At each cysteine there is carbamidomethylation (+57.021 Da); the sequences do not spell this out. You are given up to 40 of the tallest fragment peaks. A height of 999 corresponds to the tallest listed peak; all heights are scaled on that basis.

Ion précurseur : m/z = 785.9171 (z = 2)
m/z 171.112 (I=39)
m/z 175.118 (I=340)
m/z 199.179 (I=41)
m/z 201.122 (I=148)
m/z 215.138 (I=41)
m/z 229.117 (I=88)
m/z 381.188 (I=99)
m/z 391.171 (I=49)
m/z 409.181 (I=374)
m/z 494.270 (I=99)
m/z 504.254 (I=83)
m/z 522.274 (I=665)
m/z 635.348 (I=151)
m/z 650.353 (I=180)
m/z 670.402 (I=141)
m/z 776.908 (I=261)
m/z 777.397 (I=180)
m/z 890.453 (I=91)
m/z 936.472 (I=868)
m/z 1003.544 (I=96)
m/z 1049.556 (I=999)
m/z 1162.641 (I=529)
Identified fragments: y_1+ +R at 175.118; y_8+ at 936.472; y_9+ +L at 1049.556; y_10+ +L at 1162.641; y_11++ +H at 650.353; b_4+ at 409.181; b_6+ +LL at 635.348; b_4-H2O+ at 391.171; b_5-H2O+ at 504.254; a_4+ at 381.188; precursor-H2O++ at 776.908; precursor-NH3++ at 777.397; LG internal at 171.112; LS internal at 201.122
Proposed peptide: EAAHLLGLEDFLSR (high)
Mods: none
Elemental formula: C70H111N19O22
Matched intensity: 77%
Backbone bonds with an ion: 5 of 13
Precursor neutral mass: 1569.820 Da

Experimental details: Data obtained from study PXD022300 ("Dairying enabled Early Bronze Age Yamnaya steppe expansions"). Ancient dental calculus from individuals of the western Eurasian steppe, from the Eneolithic to the Late Bronze Age, was analysed by shotgun palaeoproteomics. The aim was to detect dietary milk proteins and their animal source, and to test whether dairying began at the start of the Early Bronze Age. Each run is one individual's calculus extract. The sample: organism: Homo sapiens; material: dental calculus (ancient). The digestion used trypsin. Instrument for these spectra: Q Exactive HF.